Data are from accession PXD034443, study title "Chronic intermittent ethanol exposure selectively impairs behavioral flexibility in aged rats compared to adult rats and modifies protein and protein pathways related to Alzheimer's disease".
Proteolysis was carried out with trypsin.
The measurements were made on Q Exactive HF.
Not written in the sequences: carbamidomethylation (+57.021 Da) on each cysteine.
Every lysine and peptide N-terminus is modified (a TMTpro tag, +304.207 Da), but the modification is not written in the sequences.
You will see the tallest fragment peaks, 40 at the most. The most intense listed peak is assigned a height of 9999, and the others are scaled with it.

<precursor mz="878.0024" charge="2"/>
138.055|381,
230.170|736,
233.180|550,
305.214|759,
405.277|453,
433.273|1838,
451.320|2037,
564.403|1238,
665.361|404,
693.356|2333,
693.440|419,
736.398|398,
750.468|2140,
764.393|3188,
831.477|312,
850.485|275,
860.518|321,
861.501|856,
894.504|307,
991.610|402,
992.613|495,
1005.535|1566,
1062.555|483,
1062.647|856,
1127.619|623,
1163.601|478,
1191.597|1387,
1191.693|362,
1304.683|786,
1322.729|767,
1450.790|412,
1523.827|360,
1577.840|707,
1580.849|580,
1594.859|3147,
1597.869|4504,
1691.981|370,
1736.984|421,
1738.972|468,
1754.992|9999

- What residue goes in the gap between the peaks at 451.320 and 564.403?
  The step is 113.083; leucine or isoleucine (L/I) has residue mass 113.084 and matches it.

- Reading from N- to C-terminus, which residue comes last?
  It is lysine (K).

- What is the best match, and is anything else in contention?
  1) QMEALQGELK, very high, 99%

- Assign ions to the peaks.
  y1 at 451.320, y2 at 564.403, y3 at 693.440, y4 at 750.468, y6 at 991.610, y7 at 1062.647, y8 at 1191.693, y9 at 1322.729, b1 at 433.273, b3 at 693.356, b4 at 764.393, b6 at 1005.535, b7 at 1062.555, b8 at 1191.597, b9 at 1304.683, y5-H2O at 860.518, y5-NH3 at 861.501, a1 at 405.277, a3 at 665.361, a4 at 736.398, a8 at 1163.601, precursor at 1754.992, cleaved tag at 305.214, y6 isotope at 992.613